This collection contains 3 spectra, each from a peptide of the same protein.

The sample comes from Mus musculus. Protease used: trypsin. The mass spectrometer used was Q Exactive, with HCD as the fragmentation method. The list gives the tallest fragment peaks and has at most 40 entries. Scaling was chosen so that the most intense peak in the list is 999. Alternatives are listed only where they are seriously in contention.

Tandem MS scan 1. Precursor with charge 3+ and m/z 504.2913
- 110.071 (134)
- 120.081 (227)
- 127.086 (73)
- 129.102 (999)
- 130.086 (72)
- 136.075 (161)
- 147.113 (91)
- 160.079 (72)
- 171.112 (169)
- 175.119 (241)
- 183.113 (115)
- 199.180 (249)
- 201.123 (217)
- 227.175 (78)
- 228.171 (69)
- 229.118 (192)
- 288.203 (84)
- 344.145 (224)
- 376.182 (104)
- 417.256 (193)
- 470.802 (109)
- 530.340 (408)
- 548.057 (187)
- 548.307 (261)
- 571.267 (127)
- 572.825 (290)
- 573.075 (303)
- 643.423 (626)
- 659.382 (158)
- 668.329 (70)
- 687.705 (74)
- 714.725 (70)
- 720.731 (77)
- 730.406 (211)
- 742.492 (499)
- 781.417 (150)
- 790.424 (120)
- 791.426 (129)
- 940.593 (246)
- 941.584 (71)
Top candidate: LDDINPTVLIK(gg)R
Confidence: firm, 99%
Marked peaks:
y(1)	175.119
a(2)	201.123
b(2)	229.118
b(3)	344.145
y(2)	417.256
y(7)²⁺	470.802
y(3)	530.340
b(5)	571.267
y(4)	643.423
b(6)	668.329
y(5)	742.492
y(7)	940.593

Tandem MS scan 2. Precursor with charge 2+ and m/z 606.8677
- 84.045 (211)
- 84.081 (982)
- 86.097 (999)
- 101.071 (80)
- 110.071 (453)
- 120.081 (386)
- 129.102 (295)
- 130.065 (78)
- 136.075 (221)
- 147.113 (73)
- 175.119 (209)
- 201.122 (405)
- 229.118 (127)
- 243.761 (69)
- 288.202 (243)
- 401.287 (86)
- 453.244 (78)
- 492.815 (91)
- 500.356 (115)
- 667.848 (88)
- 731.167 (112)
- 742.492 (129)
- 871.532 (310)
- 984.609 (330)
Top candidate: EVLEK(gg)VLLR
Confidence: firm, 99%
Marked peaks:
immonium E-H2O	84.045
immonium L/I	86.097
y(1)	175.119
a(2)	201.122
b(2)	229.118
y(2)	288.202
y(3)	401.287
y(7)²⁺	492.815
y(4)	500.356
y(5)	742.492
y(6)	871.532
y(7)	984.609

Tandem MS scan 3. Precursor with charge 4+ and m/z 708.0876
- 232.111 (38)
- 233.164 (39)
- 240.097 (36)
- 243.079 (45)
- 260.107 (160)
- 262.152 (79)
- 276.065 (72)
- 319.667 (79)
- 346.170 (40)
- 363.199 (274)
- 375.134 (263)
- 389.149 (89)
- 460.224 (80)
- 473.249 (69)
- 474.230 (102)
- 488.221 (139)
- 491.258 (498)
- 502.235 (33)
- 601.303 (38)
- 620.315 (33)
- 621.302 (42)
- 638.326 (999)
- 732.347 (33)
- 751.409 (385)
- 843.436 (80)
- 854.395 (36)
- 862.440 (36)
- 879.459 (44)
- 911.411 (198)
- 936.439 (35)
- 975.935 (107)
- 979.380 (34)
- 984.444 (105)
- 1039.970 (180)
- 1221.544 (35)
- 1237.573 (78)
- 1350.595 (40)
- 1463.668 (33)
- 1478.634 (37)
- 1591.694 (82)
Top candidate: VC(cam)DILK(gg)QEHPEWGDEQLFQTSR
Confidence: firm, 99%
Marked peaks:
a(2)	232.111
b(2)	260.107
y(2)	262.152
int. C(cam)D	276.065
y(5)²⁺	319.667
y(3)-NH3	346.170
y(3)	363.199
b(3)	375.134
int. C(cam)DI	389.149
a(4)	460.224
y(4)-H2O	473.249
y(4)-NH3	474.230
b(4)	488.221
y(4)	491.258
int. C(cam)DIL	502.235
b(5)	601.303
y(5)-H2O	620.315
y(5)-NH3	621.302
y(5)	638.326
b(11)²⁺	732.347
y(6)	751.409
b(6)	843.436
y(7)-NH3	862.440
y(7)	879.459
b(14)²⁺	911.411
b(15)²⁺	975.935
b(16)²⁺	1039.970

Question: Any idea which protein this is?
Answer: Prostaglandin G/H synthase 2 (Ptgs2, Q05769).

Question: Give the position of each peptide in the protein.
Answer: EVLEKVLLR (162-170), VCDILKQEHPEWGDEQLFQTSR (298-319), LDDINPTVLIKR (588-599).

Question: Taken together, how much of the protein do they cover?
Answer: The peptides cover 43 of the 604 residues, i.e. 7%.